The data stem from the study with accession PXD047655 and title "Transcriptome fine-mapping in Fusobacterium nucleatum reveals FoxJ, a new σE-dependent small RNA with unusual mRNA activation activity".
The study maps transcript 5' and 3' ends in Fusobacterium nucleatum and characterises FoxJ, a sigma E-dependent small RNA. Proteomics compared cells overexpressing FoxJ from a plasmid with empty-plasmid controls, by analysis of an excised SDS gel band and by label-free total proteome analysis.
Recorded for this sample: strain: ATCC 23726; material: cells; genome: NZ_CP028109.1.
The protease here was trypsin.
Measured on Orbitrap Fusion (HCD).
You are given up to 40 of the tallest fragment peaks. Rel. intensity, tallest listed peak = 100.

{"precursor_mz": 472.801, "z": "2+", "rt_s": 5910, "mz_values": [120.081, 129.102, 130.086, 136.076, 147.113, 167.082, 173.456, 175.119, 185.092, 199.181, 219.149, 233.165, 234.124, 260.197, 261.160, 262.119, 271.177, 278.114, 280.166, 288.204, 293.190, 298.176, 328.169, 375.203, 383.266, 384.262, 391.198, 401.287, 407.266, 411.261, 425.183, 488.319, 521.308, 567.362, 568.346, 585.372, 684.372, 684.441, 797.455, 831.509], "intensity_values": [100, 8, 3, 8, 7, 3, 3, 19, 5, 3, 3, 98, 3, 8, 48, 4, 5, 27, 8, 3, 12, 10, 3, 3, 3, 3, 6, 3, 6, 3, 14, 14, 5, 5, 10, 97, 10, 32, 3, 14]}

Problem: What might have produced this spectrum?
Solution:
* IFVPSLLR - confident, 99%

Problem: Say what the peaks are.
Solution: 120.081 imm(F); 167.082 internal PS-H2O; 175.119 y1; 185.092 internal PS; 233.165 a2; 261.160 b2; 271.177 y2-NH3; 280.166 internal PSL-H2O; 288.204 y2; 293.190 y5++; 298.176 internal PSL; 384.262 y3-NH3; 401.287 y3; 411.261 internal PSLL; 488.319 y4; 567.362 y5-H2O; 568.346 y5-NH3; 585.372 y5; 684.441 y6; 831.509 y7

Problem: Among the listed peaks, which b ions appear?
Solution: b2.